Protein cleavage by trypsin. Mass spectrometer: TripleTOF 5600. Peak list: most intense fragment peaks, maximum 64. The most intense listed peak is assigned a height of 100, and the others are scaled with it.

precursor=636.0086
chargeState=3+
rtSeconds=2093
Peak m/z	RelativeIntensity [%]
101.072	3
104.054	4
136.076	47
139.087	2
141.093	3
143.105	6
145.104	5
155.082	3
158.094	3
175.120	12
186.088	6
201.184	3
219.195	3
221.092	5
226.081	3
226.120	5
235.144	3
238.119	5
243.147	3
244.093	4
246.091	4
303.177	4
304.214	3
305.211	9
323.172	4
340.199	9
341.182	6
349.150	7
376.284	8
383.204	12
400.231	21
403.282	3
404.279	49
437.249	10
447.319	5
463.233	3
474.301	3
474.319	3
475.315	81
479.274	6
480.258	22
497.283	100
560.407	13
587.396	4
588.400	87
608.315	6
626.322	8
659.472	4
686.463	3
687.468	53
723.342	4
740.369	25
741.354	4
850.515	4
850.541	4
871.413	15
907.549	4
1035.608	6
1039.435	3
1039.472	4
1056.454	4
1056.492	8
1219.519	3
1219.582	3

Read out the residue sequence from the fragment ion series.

Precursor record: m/z 636.0086 | charge 3+ | neutral mass 1905.004 Da.

y series from the C-terminal end, starting value H2O + H+ (19.018):
y1 175.120: +156.102 = R
y? 303.177: +128.057 = a gap consistent with Q, or A + G
y? 400.231: +97.054 = P
y? 497.283: +97.052 = P
y? 626.322: +129.039 = E
y? 740.369: +114.047 = N
y? 871.413: +131.044 = M
y? 1056.492: +185.079 = a gap consistent with A + N, or G + Q
MH+ minus the last y ion: 849.52 = a gap, left open

b series | from N-terminus | start H+ (1.007):
b1 404.279: +403.272 = V with the terminal +304.21
b2 475.315: +71.036 = A
b3 588.400: +113.085 = L/I
b4 687.468: +99.068 = V
b5 850.541: +163.073 = Y
b6 907.549: +57.008 = G
b7 1035.608: +128.059 = Q

Sequence with mass gaps: [iTRAQ8plex]-VALVYGQMNEPP<gap 128.057>R. Each L may be isoleucine.

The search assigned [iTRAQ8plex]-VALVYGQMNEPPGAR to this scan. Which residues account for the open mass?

GA accounts for the 128.057 gap (calc. 128.059).
The whole peptide comes to 1905.009 Da, against 1905.004 measured.

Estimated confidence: 99%
Fragment annotation:
ion	m/z
immonium Q	101.072
immonium M	104.054
immonium Y	136.076
int(PG)	155.082
y1-NH3	158.094
y1	175.120
int(GQ)	186.088
int(YG)	221.092
int(NE-H2O)	226.081
int(PGA)	226.120
int(NE)	244.093
int(MN)	246.091
y3	303.177
whole tag	305.211
int(PPGA)	323.172
int(YGQ)	349.150
a1	376.284
y4-NH3	383.204
y4	400.231
b1	404.279
a2	447.319
b2	475.315
y5-NH3	480.258
y5	497.283
a3	560.407
b3	588.400
y6-H2O	608.315
y6	626.322
a4	659.472
b4	687.468
y7-NH3	723.342
y7	740.369
b5	850.541
y8	871.413
b6	907.549
b7	1035.608
y10-NH3	1039.472
y10	1056.492